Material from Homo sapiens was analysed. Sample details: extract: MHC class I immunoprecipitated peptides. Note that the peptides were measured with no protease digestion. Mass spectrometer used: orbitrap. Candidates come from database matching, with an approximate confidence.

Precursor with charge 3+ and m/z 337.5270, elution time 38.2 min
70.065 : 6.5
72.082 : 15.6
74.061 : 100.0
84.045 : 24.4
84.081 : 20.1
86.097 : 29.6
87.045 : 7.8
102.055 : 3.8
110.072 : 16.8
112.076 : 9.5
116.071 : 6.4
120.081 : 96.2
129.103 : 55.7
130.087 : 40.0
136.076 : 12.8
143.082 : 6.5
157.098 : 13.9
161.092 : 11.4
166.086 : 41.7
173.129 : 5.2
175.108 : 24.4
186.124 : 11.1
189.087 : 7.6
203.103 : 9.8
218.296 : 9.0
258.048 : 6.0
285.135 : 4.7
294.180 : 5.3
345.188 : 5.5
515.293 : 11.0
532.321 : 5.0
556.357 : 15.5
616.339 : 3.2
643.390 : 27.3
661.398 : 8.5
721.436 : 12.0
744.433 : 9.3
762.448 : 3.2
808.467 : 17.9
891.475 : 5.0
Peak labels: 74.061 -> a1, 84.081 -> immonium K-NH3, 86.097 -> immonium L/I, 120.081 -> immonium F, 161.092 -> internal TS-CO, 166.086 -> y1, 175.108 -> a2, 186.124 -> internal GK, 189.087 -> internal TS, 203.103 -> b2, 294.180 -> y2, 345.188 -> internal STR, 721.436 -> y6, 808.467 -> y7
Assignment: TTSTRIGKF
Est. probability: 99%
Molecular formula: C44H75N13O14
Mass error: +3.5 ppm
Explained intensity: 54%
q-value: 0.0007
Source protein: Eukaryotic translation initiation factor 3 subunit I (EIF3I, Q13347)
Taxon: Homo sapiens
Measured neutral mass: 1009.559 Da
Order not fixed by the main ion series: T4-G7